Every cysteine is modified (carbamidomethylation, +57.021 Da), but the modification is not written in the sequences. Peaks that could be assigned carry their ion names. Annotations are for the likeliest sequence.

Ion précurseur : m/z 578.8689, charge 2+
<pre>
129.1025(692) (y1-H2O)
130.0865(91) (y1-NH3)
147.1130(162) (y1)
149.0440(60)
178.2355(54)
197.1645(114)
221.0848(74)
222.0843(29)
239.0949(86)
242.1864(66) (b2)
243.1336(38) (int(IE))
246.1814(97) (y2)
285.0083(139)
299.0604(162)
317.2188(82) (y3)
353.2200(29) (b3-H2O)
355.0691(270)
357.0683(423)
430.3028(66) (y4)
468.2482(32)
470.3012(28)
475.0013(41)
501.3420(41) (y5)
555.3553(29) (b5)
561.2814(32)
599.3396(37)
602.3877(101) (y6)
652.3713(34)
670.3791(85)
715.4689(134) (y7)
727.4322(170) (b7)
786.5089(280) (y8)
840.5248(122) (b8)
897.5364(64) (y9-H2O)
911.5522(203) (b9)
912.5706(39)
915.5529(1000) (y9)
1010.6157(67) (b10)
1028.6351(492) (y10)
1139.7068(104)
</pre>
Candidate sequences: {"KIEALTALAVK": 0.99}
Molecular formula: C53H97N13O15; Precursor mass error: +0.5 ppm; Explained intensity: 69%; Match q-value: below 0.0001; Observed mass: 1155.723 Da; Order not fixed by the main ion series: none

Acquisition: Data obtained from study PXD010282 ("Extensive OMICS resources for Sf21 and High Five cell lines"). The study covers Spodoptera frugiperda and Trichoplusia ni. Experimental condition: strain: High Five; material: cells; extract: tryptic peptides, high pH reversed-phase prefractionated; method: MaxQuant Andromeda peak list, HCD FTMS. The protease here was trypsin. Note that fragments of known charge are reported as if singly charged.